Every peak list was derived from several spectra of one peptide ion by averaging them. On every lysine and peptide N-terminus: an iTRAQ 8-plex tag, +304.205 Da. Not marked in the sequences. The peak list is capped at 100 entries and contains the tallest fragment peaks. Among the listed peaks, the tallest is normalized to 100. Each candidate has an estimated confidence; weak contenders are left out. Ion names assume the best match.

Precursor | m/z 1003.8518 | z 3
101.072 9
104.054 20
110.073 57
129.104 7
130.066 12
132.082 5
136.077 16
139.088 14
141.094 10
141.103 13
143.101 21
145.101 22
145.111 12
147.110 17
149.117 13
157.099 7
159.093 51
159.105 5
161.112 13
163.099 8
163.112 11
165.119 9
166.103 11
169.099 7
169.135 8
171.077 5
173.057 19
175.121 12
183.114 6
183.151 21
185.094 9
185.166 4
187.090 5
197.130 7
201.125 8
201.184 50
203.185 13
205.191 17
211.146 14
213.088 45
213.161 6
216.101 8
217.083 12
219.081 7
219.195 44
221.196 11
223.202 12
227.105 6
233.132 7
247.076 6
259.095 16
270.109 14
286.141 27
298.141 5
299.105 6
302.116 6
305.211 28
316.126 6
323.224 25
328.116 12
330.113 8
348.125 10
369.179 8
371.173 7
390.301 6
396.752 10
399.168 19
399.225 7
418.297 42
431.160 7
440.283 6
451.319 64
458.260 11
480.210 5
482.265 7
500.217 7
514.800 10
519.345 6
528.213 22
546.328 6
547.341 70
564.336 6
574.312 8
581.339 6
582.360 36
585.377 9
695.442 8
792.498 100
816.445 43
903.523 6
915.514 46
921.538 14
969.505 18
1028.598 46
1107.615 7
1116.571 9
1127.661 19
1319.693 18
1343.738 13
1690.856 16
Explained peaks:
ion	m/z
imm M	104.054
imm W	159.093
int(PGD)	270.109
cleaved tag	305.211
int(DPD)	328.116
int(TDM-H2O)	330.113
int(TDM)	348.125
int(PGDV)	369.179
a1	390.301
y4²⁺	396.752
int(PDW)	399.168
b1	418.297
int(DWE)	431.160
y1	451.319
int(PGDVL)	482.265
a2	519.345
int(PDWE)	528.213
b2	547.341
int(PGDVLV)	581.339
y2	582.360
y3	695.442
y4	792.498
b5	816.445
y5-H2O	903.523
b6	915.514
y5	921.538
b7	1028.598
y6	1107.615
b8	1127.661
y8	1319.693
b10	1343.738
b13	1690.856
ID: IEPGDVLVTDMTDPDWEPIMK
Confidence: 99%
Calculated mass: 3008.5336 Da | Matched intensity: 48% | Stretches of unproven order: P3-D5, T9-D10, M11-D13, P14-D15

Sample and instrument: The material is from Escherichia coli. Fragmentation by HCD.